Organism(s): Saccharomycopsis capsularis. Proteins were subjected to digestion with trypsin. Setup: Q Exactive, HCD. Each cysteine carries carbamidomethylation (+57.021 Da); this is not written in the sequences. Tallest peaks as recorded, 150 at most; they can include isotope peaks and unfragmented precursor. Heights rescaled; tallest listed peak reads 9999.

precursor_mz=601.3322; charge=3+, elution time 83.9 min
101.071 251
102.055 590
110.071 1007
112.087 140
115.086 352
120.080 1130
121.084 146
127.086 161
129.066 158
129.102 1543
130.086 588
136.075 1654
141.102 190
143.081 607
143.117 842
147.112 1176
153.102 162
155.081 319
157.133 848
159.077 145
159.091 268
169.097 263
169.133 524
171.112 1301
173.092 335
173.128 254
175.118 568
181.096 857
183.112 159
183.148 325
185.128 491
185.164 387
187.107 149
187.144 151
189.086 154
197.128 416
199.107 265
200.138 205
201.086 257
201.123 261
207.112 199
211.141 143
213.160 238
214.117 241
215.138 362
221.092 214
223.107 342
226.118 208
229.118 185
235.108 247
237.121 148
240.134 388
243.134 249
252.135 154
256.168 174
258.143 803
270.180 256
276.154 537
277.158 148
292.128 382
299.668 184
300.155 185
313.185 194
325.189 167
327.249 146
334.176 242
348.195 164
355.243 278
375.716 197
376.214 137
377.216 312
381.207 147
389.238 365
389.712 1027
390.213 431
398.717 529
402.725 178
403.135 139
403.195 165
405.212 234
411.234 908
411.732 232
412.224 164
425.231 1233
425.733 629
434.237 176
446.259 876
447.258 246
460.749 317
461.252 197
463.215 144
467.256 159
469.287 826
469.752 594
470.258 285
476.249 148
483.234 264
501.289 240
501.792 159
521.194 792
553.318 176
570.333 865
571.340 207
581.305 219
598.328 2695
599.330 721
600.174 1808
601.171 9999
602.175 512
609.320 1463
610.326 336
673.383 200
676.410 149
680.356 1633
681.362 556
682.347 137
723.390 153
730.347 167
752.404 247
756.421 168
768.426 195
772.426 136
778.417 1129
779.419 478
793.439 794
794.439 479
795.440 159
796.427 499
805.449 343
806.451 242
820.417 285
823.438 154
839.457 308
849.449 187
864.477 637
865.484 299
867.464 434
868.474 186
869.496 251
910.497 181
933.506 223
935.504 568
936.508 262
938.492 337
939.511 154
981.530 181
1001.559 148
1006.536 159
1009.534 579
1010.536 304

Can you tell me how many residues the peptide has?
17 residues in total.

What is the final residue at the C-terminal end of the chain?
Residue: lysine (K).

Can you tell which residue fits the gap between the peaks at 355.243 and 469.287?
Gap 114.044: asparagine (N), residue mass 114.043.

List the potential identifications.
RVVNEPTAAALAYGLEK
Match confidence: 99%
Lower-ranked matches: none

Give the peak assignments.
102.055: E immonium
112.087: R-NH3 immonium
115.086: int(AA-CO)
120.080: b2-NH3++
129.102: y1-H2O+
130.086: y1-NH3+
136.075: Y immonium
143.081: int(AA)
143.117: int(GL-CO)
147.112: y1+
155.081: int(TA-H2O)
157.133: int(AL-CO)
171.112: int(GL)
173.092: int(TA)
181.096: int(PT-H2O)
185.128: int(AL)
199.107: int(PT)
207.112: int(AY-CO)
214.117: int(VN)
215.138: int(LE-CO)
221.092: int(YG)
235.108: int(AY)
243.134: int(LE)
258.143: y2-H2O+
276.154: y2+
277.158: y2+ iso1
292.128: int(AYG)
299.668: b5++
300.155: int(GLE)
313.185: int(VVN)
327.249: a3+
334.176: int(YGL)
348.195: b6++
355.243: b3+
389.238: y3+
389.712: b7-H2O++
390.213: b7-H2O++ iso1
398.717: b7++
405.212: int(LAYG)
425.231: b8-H2O++
425.733: b8-H2O++ iso1
434.237: b8++
446.259: y4+
447.258: y4+ iso1
460.749: b9-H2O++
461.252: b9-H2O++ iso1
463.215: int(YGLE)
469.287: b4+
469.752: b9++
470.258: b9++ iso1
570.333: a5+
571.340: a5+ iso1
581.305: b5-NH3+
598.328: b5+
599.330: b5+ iso1
609.320: y5+
610.326: y5+ iso1
680.356: y6+
681.362: y6+ iso1
778.417: b7-H2O+
779.419: b7-H2O+ iso1
793.439: y7+
794.439: y7+ iso1
795.440: y7+ iso2
796.427: b7+
823.438: y16++
849.449: b8-H2O+
864.477: y8+
865.484: y8+ iso1
867.464: b8+
868.474: b8+ iso1
938.492: b9+
1009.534: b10+
1010.536: b10+ iso1

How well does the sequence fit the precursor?
m/z (calc) = 601.3317; error = +0.8 ppm.

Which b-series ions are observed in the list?
b3, b4, b5, b6, b7, b8, b9 and b10.

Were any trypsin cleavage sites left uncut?
Total missed: 1 (after R1).

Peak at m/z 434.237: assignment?
Peak m/z 434.237 -> b8++: the first 8 residues (RVVNEPTA), charge 2+.